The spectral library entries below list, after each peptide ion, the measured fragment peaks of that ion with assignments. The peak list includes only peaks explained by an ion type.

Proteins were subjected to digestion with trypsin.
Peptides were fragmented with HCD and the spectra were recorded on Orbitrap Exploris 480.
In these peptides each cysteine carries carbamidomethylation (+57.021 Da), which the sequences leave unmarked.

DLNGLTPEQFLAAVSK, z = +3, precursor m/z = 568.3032
'101.071' '385' (imm Q)
'102.055' '246' (imm E)
'120.081' '894' (imm F)
'129.102' '910' (y1-H2O)
'130.086' '199' (y1-NH3)
'147.113' '340' (y1)
'201.123' '1000' (a2)
'229.118' '350' (b2)
'234.144' '247' (y2)
'242.150' '607' (AAV internal)
'355.160' '189' (PEQ internal)
'400.182' '197' (b4)
'404.250' '192' (y4)
'475.283' '309' (y5)
'545.300' '327' (y10++)
'588.370' '306' (y6)
'614.316' '165' (b6)
'735.438' '337' (y7)
'863.494' '223' (y8)
Conf.: firm

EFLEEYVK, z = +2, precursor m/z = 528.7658
'102.055' '225' (a1)
'120.081' '868' (imm F)
'129.102' '422' (y1-H2O)
'130.086' '267' (y1-NH3)
'136.076' '301' (imm Y)
'147.113' '543' (y1)
'246.181' '225' (y2)
'249.123' '625' (a2)
'277.118' '142' (b2)
'372.178' '210' (LEE internal)
'390.711' '99' (y6++)
'409.245' '222' (y3)
'422.157' '139' (EEY internal)
'501.231' '123' (b4-H2O)
'538.287' '469' (y4)
'649.318' '269' (y5-H2O)
'667.330' '1000' (y5)
'780.414' '798' (y6)
'927.481' '78' (y7)
Conf.: firm

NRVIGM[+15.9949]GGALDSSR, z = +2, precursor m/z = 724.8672
'175.119' '33' (y1)
'254.124' '18' (b2-NH3)
'271.151' '14' (b2)
'349.183' '95' (y3)
'353.191' '15' (b3-NH3)
'667.848' '14' (y13++)
'692.868' '1000' (p-CH4SO++)
'715.868' '130' (p-H2O++)
'716.361' '107' (p-NH3++)
'762.375' '20' (y8)
'902.436' '13' (y10-CH4SO)
'966.431' '14' (y10)
'1036.548' '40' (b11-CH4SO)
'1079.506' '14' (y11)
'1100.550' '54' (b11)
'1178.583' '12' (y12)
Conf.: firm